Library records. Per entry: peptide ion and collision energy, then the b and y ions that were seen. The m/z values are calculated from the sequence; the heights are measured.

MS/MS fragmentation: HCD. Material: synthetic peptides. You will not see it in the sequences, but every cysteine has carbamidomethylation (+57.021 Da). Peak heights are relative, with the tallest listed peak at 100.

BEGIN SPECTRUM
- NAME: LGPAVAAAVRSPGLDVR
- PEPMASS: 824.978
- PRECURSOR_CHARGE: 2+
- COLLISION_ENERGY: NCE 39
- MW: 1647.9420
# Mass	RA [%]	Annotation
171.113	2	b2
175.119	22	y1
268.166	12	b3
274.187	100	y2
339.203	8	b4
389.214	1	y3
438.271	3	b5
509.308	1	b6
580.345	2	b7
606.346	1	y12^2+
651.382	2	b8
656.373	5	y6
739.926	1	y15^2+
743.405	4	y7
768.436	2	y16^2+
906.552	4	b10
993.584	1	b11
1260.742	1	b14
1375.769	44	b15
END SPECTRUM

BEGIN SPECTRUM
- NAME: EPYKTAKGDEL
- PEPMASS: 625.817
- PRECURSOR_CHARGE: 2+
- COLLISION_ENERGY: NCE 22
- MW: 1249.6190
# Mass	RA [%]	Annotation
261.145	11	y2
433.193	12	y4
495.748	10	b9^2+
512.769	25	y9^2+
560.269	50	b10^2+
561.288	100	y5
561.295	100	y10^2+
632.325	9	y6
733.373	45	y7
818.441	12	b7
861.468	17	y8
1024.531	14	y9
END SPECTRUM

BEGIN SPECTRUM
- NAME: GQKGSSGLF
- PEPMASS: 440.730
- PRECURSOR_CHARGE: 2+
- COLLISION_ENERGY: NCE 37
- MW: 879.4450
# Mass	RA [%]	Annotation
166.086	100	y1
186.087	6	b2
279.170	6	y2
314.182	3	b3
371.204	4	b4
458.236	4	b5
545.268	2	b6
602.289	13	b7
695.372	5	y7
715.373	5	b8
END SPECTRUM

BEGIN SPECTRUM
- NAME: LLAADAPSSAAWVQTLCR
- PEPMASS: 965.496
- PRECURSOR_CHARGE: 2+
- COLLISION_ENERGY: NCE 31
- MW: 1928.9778
# Mass	RA [%]	Annotation
175.119	11	y1
227.175	21	b2
298.213	19	b3
335.150	6	y2
448.234	3	y3
484.277	13	b5
549.281	7	y4
555.314	5	b6
596.301	4	y10^2+
677.340	13	y5
688.343	11	y12^2+
723.862	4	y13^2+
776.408	15	y6
962.488	15	y7
1033.525	15	y8
1104.562	10	y9
1191.594	7	y10
1278.626	8	y11
1375.679	100	y12
1446.716	14	y13
1561.743	12	y14
END SPECTRUM

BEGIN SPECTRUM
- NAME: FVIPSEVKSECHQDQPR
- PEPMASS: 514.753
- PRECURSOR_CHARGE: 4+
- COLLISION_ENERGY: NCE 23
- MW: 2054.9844
# Mass	RA [%]	Annotation
247.144	23	b2
272.172	1	y2
360.228	3	b3
390.691	1	y6^2+
400.230	1	y3
428.863	1	y10^3+
461.886	2	y11^3+
470.706	3	y7^2+
515.257	26	y4
533.911	2	y13^3+
566.262	86	y14^3+
578.744	2	y9^2+
603.956	100	y15^3+
636.979	4	y16^3+
642.791	1	y10^2+
643.316	2	y5
673.356	1	b6
692.325	2	y11^2+
756.847	1	y12^2+
800.363	5	y13^2+
848.889	8	y14^2+
END SPECTRUM

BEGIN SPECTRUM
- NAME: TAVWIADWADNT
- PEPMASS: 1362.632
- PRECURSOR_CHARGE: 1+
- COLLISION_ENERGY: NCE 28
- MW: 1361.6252
# Mass	RA [%]	Annotation
173.092	5	b2
234.108	2	y2
272.160	25	b3
349.135	5	y3
420.173	7	y4
458.240	100	b4
571.324	79	b5
606.252	22	y5
642.361	45	b6
721.279	7	y6
757.388	72	b7
792.316	17	y7
905.400	13	y8
943.467	68	b8
1014.504	45	b9
1091.479	20	y9
1129.531	13	b10
1190.548	2	y10
1243.574	8	b11
END SPECTRUM

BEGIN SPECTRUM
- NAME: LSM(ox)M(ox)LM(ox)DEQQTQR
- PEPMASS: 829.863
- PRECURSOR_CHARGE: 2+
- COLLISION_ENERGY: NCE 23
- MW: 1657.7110
# Mass	RA [%]	Annotation
175.119	34	y1
201.123	1	b2
303.178	30	y2
348.159	15	b3
404.225	62	y3
495.194	28	b4
532.284	42	y4
582.769	1	y9^2+
608.278	24	b5
656.287	13	y10^2+
660.342	38	y5
729.805	100	y11^2+
755.314	21	b6
773.321	47	y12^2+
789.385	52	y6
870.341	15	b7
904.412	52	y7
999.383	11	b8
1051.447	52	y8
1127.442	9	b9
1164.531	27	y9
1255.500	12	b10
1311.567	19	y10
1356.548	5	b11
1458.602	1	y11
1484.607	7	b12
END SPECTRUM

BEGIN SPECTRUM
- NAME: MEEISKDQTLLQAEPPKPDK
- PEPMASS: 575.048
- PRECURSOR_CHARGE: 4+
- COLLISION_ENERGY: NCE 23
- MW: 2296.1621
# Mass	RA [%]	Annotation
147.113	24	y1
261.090	80	b2
341.200	44	y6^2+
359.193	13	y3
390.133	22	b3
441.240	13	y8^2+
505.269	21	y9^2+
561.811	39	y10^2+
584.340	14	y5
588.284	17	b10^2+
598.991	26	y16^3+
636.686	33	y17^3+
644.826	25	b11^2+
679.350	28	b18^3+
679.700	100	y18^3+
681.393	85	y6
708.856	15	b12^2+
722.714	50	y19^3+
790.420	18	y14^2+
810.436	20	y7
881.473	20	y8
END SPECTRUM

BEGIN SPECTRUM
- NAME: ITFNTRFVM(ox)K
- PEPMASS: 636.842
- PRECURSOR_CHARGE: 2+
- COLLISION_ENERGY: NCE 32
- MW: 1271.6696
# Mass	RA [%]	Annotation
147.113	34	y1
215.139	61	b2
294.148	46	y2
393.217	6	y3
440.737	4	b7^2+
456.242	7	y7^2+
490.272	2	b8^2+
529.776	61	y8^2+
540.285	7	y4
563.789	4	b9^2+
580.300	100	y9^2+
696.386	7	y5
733.399	18	b6
797.434	16	y6
880.468	13	b7
911.477	36	y7
979.536	41	b8
1058.545	70	y8
1126.571	16	b9
1159.593	31	y9
END SPECTRUM

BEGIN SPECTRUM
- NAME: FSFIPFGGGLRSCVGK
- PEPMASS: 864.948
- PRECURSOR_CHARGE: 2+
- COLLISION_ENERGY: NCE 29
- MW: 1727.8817
# Mass	RA [%]	Annotation
147.113	9	y1
204.134	5	y2
235.108	4	b2
382.176	26	b3
495.260	4	b4
617.822	59	y12^2+
674.364	7	y13^2+
747.898	3	y14^2+
853.424	3	b8
876.472	3	y8
990.515	10	y10
1137.583	6	y11
1234.636	100	y12
END SPECTRUM

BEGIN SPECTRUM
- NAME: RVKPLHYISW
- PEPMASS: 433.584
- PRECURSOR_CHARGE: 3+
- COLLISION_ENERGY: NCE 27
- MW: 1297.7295
# Mass	RA [%]	Annotation
205.097	60	y1
241.166	1	b4^2+
256.177	1	b2
292.129	40	y2
297.708	1	b5^2+
366.237	32	b6^2+
384.272	4	b3
447.769	85	b7^2+
504.311	85	b8^2+
547.827	100	b9^2+
594.409	4	b5
731.468	8	b6
894.531	2	b7
END SPECTRUM